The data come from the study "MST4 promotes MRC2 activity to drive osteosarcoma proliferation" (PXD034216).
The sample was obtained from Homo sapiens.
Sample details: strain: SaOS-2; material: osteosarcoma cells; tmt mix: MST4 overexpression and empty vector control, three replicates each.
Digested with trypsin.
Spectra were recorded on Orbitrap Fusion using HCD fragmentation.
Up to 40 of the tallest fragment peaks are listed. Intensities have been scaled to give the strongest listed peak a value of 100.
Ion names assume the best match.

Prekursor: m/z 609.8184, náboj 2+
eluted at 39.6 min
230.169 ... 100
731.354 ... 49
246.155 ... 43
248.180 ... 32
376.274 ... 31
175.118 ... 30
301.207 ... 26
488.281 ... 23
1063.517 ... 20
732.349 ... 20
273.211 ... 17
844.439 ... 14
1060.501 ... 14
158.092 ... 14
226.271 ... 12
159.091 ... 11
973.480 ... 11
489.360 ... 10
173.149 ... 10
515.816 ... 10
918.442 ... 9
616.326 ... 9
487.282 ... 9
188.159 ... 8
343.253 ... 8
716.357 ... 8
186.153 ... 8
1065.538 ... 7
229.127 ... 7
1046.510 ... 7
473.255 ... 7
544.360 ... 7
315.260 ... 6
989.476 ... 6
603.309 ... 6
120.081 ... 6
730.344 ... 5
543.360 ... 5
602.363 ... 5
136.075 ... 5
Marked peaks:
- 175.118: y1 +R
- 246.155: y2 +A
- 488.281: y4 +LE
- 603.309: y5 +D
- 732.349: y6 +E
- 301.207: b1 +(+229.16)-A
- 487.282: b2 +W
- 616.326: b3 +E
- 731.354: b4 +D
- 844.439: b5 +L
- 973.480: b6 +E
- 158.092: y1-NH3
- 229.127: y2-NH3
- 273.211: a1
- 159.091: immonium W
- 230.169: whole tag
Assignment: (+229.16)-AWEDLEAR
Assignment confidence: 99%
Other candidates: none found
Mass error: -1.7 ppm | Cleavages seen: 7 of 7 | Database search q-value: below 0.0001 | Precursor neutral mass: 1217.622 Da | Residues the ladder does not order: none